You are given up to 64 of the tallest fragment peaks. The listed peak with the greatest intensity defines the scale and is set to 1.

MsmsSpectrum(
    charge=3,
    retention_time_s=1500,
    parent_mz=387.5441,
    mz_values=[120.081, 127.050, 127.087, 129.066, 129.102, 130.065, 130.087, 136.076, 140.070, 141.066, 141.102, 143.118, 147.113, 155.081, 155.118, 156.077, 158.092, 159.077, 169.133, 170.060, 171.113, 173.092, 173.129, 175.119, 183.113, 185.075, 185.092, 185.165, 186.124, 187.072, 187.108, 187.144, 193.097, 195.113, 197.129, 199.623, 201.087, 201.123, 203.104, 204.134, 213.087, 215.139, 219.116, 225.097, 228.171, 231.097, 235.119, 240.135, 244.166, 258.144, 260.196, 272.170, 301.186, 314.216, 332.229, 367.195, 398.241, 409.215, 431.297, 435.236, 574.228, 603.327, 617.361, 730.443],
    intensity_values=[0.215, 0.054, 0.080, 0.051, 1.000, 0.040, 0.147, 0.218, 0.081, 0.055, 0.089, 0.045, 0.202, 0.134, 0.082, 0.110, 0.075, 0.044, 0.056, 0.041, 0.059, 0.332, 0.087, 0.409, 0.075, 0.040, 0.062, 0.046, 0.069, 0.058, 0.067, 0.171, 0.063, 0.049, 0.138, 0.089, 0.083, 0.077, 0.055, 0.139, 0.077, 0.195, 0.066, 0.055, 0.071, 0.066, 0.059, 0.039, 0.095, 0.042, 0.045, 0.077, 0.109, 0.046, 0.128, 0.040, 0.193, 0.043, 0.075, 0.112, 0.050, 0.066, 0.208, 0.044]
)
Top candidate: AEETLGEVKGK (0.99)
Chemical formula: C49H85N13O19
Theoretical neutral mass: 1159.6085 Da
Bonds covered: 7 of 10
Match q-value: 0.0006
From protein: LEA domain protein (ALT_1639, A0AAN5YR63)
Residues: 112-122
Order not fixed by the main ion series: A1-E2, E3-T4, G6-E7
Peak labels: 129.102 y1-H2O; 130.087 y1-NH3; 147.113 y1; 173.092 a2; 186.124 y2-H2O; 187.108 y2-NH3; 201.087 b2; 204.134 y2; 314.216 y3-H2O; 332.229 y3; 431.297 y4; 617.361 y6; 730.443 y7

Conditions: Sample details: material: conidial surface peptides (trypsin shaving); medium: potato dextrose agar. enzyme=trypsin. Spectra were acquired on Q Exactive HF.